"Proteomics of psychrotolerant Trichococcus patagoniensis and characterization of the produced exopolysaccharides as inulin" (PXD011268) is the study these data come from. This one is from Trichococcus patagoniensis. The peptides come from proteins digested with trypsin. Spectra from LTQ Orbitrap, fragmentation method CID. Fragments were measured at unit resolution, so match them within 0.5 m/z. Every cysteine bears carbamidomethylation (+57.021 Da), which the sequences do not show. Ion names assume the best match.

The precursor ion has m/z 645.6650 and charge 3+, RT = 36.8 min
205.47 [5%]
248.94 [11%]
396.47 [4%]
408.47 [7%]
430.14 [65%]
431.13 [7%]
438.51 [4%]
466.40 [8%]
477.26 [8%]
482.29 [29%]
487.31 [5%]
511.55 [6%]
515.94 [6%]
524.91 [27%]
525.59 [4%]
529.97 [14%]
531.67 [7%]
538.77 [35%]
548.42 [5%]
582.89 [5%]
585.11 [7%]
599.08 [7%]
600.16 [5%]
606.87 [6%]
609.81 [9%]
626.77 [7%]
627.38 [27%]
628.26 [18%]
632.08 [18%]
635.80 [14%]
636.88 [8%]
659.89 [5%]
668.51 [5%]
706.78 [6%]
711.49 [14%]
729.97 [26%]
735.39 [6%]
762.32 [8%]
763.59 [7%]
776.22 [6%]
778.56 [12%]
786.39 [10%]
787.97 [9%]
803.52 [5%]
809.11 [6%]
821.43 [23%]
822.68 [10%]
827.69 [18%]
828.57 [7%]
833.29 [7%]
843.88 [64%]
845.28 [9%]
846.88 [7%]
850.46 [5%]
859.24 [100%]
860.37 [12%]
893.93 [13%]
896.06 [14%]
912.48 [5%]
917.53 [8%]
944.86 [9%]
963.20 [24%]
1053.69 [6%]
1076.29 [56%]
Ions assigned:
y5 599.08
y6 +Y 762.32
y7 +P 859.24
y7^2+ 430.14
y13^2+ 729.97
y14^2+ +I 786.39
y15^2+ +D 843.88
y16^2+ +M(+15.99) 917.53
b2 +TM(+15.99) 248.94
b9 963.20
b9^2+ 482.29
b10 +L 1076.29
b10^2+ 538.77
b10-18^2+ or b10-17^2+ 529.97
y7 isotope 860.37
Suggested sequence: TM(+15.99)DIGGDKELPYLELPK
How sure: 99%
Modified residues: oxidation on M2; Molecular formula: C86H139N19O29S; Monoisotopic mass: 1933.9707 Da; Mass error: +1.3 ppm; Explained intensity: 52%; Bonds covered: 8 of 16; Source protein: Phosphoenolpyruvate-protein phosphotransferase (C8U37_10192, A0A2T5IR09); Protein positions: 335-351; Taxon: Trichococcus patagoniensis; Neutral mass: 1933.973 Da